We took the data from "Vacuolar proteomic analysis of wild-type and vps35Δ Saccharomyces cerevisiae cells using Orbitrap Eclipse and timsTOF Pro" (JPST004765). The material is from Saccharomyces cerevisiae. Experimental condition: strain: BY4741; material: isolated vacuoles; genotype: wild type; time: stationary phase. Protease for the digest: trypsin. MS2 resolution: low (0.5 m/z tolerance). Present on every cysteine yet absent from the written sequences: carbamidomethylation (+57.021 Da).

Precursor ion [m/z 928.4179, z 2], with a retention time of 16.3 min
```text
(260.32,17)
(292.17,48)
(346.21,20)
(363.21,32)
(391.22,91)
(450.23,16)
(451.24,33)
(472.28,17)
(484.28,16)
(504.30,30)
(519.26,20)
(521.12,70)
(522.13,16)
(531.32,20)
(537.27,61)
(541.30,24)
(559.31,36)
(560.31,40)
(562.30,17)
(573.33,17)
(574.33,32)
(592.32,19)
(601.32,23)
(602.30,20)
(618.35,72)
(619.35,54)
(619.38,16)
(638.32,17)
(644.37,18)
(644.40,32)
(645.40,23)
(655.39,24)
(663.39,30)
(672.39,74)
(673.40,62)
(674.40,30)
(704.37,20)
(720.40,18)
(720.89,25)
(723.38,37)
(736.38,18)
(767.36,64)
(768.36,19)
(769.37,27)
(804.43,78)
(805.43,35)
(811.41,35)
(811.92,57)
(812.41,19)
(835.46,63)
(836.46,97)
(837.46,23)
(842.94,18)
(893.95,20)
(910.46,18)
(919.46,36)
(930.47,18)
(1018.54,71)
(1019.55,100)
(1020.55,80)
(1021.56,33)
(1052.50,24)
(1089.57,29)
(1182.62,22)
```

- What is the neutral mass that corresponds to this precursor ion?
  The value is 1854.821 Da, the product of (m/z − 1.00728) and 2.

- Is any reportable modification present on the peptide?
  No modification to report.

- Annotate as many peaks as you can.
  y3 +DEK = 391.22, y4 +I = 504.30, y5 +N = 618.35, y6 +W = 804.43, y8 +DV = 1018.54, y9 +A = 1089.57, y15^2+ = 811.41, b3 +AYG = 292.17, b4 +A = 363.21, b5 +S = 450.23, b6 +S = 537.27, b7 +T = 638.32, b8 +E = 767.36, b11 +ADV = 1052.50, y5-NH3 = 601.32, b6-H2O = 519.26, parent-H2O^2+ = 919.46, b8 13C = 768.36, y6 13C = 805.43

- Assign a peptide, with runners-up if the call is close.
  AYGASSTEADVWNIDEK [firm]

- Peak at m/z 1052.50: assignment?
  The ion at m/z 1052.50 is b11, corresponding to the first 11 residues (AYGASSTEADV), charge 1+.

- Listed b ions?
  b3, b4, b5, b6, b7, b8 and b11.

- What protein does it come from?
  Altered inheritance of mitochondria protein 6 (AIM6, Q07716), residues 134 to 150.